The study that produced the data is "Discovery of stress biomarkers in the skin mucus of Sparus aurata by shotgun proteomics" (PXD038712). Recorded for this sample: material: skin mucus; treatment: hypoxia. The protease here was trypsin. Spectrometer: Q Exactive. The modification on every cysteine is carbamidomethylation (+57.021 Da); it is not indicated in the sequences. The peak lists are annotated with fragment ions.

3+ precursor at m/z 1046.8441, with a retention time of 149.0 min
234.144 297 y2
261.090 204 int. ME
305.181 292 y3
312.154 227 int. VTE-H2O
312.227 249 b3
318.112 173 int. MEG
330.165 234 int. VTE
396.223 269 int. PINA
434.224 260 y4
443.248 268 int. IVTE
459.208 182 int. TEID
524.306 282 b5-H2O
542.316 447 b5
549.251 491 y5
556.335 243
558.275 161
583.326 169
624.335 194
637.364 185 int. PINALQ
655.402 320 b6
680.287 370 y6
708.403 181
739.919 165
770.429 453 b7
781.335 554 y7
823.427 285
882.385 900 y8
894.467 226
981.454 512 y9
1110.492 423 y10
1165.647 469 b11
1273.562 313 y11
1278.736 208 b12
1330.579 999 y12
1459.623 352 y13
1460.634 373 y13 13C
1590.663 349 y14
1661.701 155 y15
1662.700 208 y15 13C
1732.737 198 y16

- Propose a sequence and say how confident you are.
  VIVTEIDPINALQAAMEGYEVTTMDEASK
Posterior probability: 99%

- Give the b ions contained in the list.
  b3, b5, b6, b7, b11 and b12.

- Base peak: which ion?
  mz=1330.579; ion=y12; description=the last 12 residues (GYEVTTMDEASK), charge 1+

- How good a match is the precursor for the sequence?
  The computed m/z is 1046.8456; the error is therefore -1.4 ppm.